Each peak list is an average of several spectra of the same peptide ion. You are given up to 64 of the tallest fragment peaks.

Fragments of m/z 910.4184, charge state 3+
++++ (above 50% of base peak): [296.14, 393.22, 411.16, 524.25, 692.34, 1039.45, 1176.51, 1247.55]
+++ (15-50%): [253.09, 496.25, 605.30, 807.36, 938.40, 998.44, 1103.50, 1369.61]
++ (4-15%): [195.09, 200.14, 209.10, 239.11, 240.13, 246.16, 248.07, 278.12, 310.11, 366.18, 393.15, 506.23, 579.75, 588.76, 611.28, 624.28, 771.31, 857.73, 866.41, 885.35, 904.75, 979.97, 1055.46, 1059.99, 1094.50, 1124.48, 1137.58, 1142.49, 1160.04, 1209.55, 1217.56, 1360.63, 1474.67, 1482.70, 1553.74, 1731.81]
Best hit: TGHDISC[Carbamidomethyl]NLGSLNIAHTMDSPDFAR
Match probability: 0.99
Other contenders: nothing close
PTMs: carbamidomethylation on C7
Protein: Ribonucleoside-diphosphate reductase 2 subunit alpha (nrdE, P39452)
Stretches of unproven order: T1-G2, P21-D22, A24-R25
Fragment matches: 195.09 is int GH; 209.10 is int AH; 239.11 is int HT; 246.16 is y2; 248.07 is int SC[Carbamidomethyl]; 253.09 is int HD; 278.12 is b3-H2O; 296.14 is b3; 310.11 is int GHD; 366.18 is int HDI; 393.15 is b4-H2O; 393.22 is y3; 411.16 is b4; 496.25 is a5; 506.23 is b5-H2O; 524.25 is b5; 579.75 is y10-H2O 2+; 588.76 is y10 2+; 605.30 is y5; 611.28 is b6; 624.28 is y11 2+; 692.34 is y6; 771.31 is b7; 807.36 is y7; 857.73 is y23 3+; 866.41 is y16 2+; 885.35 is b8; 904.75 is prec-NH3 3+; 938.40 is y8; 979.97 is y18 2+; 998.44 is b9; 1039.45 is y9; 1055.46 is b10; 1059.99 is y19 2+; 1094.50 is y20-H2O 2+; 1103.50 is y20 2+; 1124.48 is b11-H2O; 1142.49 is b11; 1160.04 is y21 2+; 1176.51 is y10; 1217.56 is y22 2+; 1247.55 is y11; 1360.63 is y12; 1369.61 is b13; 1474.67 is y13; 1482.70 is b14; 1553.74 is b15; 1731.81 is y16

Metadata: Sample from Escherichia coli. Precursor fragmentation: HCD.